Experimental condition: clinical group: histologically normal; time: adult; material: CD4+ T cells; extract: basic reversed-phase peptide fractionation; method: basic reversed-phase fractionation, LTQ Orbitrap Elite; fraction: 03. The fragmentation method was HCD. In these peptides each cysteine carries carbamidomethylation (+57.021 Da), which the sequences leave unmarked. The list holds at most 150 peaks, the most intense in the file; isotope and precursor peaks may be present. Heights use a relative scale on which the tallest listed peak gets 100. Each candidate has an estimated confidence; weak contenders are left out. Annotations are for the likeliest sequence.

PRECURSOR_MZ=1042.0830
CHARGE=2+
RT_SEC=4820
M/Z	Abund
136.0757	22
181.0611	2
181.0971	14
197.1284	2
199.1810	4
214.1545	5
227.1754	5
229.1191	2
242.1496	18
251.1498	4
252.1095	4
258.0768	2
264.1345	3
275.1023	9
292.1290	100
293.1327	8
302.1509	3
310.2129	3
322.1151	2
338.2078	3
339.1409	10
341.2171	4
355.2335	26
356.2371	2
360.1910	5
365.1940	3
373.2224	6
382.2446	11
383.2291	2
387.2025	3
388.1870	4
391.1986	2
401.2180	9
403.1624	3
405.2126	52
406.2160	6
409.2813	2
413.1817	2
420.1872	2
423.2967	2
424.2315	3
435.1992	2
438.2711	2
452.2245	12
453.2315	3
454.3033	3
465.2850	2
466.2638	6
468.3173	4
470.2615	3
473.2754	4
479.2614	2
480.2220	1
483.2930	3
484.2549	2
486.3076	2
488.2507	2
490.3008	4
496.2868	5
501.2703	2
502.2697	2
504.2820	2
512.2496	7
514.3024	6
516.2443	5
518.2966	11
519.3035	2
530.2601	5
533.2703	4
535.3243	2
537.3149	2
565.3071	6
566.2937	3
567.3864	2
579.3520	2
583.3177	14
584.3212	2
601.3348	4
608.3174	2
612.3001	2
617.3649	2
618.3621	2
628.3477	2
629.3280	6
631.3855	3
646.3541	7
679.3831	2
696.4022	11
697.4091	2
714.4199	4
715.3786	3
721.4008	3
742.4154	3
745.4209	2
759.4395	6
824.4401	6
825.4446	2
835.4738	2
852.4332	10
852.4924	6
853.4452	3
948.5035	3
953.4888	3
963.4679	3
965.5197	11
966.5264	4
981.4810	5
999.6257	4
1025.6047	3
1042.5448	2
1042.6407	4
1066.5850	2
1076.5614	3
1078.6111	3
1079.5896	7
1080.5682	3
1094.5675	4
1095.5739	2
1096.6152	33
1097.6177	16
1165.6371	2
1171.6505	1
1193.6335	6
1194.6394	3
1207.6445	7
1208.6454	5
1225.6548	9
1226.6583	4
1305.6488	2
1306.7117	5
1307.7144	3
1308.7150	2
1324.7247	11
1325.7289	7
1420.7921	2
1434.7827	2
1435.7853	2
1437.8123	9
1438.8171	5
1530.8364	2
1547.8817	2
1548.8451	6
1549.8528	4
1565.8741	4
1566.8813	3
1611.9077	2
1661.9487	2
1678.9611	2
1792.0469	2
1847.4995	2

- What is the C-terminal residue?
  L/I (leucine or isoleucine).

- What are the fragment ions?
  b2 292.1290, b3 405.2126, y10 1096.6152, internal QLL 355.2335, immonium Y 136.0757, internal QL 242.1496, y10 M+1 1097.6177, y5 583.3177, internal ISNH 452.2245, y3 382.2446, y12 1324.7247, b4 518.2966, y6 696.4022, internal SNH 339.1409, internal PFGV 401.2180, y13 1437.8123, b2-NH3 275.1023, y11 1225.6548, b2 M+1 293.1327, y11-H2O 1207.6445, y10-NH3 1079.5896, y12 M+1 1325.7289, b5 646.3541, b3 M+1 406.2160, b5-NH3 629.3280, y14-NH3 1548.8451, y8 852.4924, b6 759.4395, internal PFGVI 514.3024, y5-H2O 565.3071, y13 M+1 1438.8171, y2-H2O 227.1754, y12-H2O 1306.7117, internal QL-CO 214.1545, y4 496.2868, y11-H2O M+1 1208.6454, y14 1565.8741, a4 490.3008, internal HL 251.1498, internal QLV 341.2171, y11 M+1 1226.6583, internal LLQL 468.3173, internal PFGVIS 601.3348, internal NH 252.1095, y14-NH3 M+1 1549.8528, b3-NH3 388.1870, internal NHL 365.1940, internal QLVE 470.2615, internal PFG 302.1509, internal LQLV 454.3033, a2 264.1345, b6-NH3 742.4154, internal QLLQ 483.2930, y12-H2O M+1 1307.7144, y14 M+1 1566.8813, b3-H2O 387.2025, internal ISNH M+1 453.2315, y5-NH3 566.2937, y10-H2O 1078.6111, y16 1792.0469, b4 M+1 519.3035, y13-NH3 1420.7921, b5-H2O 628.3477, b4-NH3 501.2703, y5 M+1 584.3212, y15 1678.9611, y6 M+1 697.4091, y6-NH3 679.3831, internal QLL M+1 356.2371, internal VE 229.1191, a5 618.3621, y12-H2O M+2 1308.7150, y4-NH3 479.2614, b9-H2O 1066.5850, y8-NH3 835.4738

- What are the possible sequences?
  YQLLQLVEPFGVISNHLI
Posterior probability: 99%

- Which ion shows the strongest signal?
  The peak at m/z 292.1290 comes from b2, that is, the first 2 residues (YQ), charge 1+.

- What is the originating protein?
  Matrin-3 (MATR3, P43243), residues 413 to 430.